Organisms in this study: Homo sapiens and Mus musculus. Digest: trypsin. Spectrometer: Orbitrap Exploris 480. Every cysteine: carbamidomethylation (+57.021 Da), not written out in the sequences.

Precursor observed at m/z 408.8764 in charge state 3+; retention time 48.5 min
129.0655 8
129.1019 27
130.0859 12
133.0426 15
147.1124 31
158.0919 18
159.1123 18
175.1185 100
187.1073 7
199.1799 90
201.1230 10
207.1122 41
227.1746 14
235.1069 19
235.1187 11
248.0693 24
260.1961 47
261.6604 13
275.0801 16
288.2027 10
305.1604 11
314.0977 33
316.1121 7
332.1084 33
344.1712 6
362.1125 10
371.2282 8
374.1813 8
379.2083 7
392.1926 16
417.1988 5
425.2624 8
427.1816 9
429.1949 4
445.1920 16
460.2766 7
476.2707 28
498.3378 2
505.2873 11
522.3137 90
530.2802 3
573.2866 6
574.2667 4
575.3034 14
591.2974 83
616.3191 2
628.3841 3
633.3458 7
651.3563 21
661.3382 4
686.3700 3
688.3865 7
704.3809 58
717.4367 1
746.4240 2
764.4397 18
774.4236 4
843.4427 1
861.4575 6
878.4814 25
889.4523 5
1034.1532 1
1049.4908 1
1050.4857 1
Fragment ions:
ion	m/z
imm. C(cam)	133.0426
y1-NH3	158.0919
a2	159.1123
y1	175.1185
b2	187.1073
y4++	261.6604
y2	288.2027
internal SCN	362.1125
y3	425.2624
y4-NH3	505.2873
y4	522.3137
b5	574.2667
y5-H2O	633.3458
y5	651.3563
y6-H2O	746.4240
y6	764.4397
y7-NH3	861.4575
y7	878.4814
Peptide call: VSCNLEPHLR - 0.99
Modified residues: only the fixed ones | Precursor mass error: -0.6 ppm | Matched intensity: 34% | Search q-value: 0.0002 | Measured neutral mass: 1223.607 Da | Residues the ladder does not order: V1-S2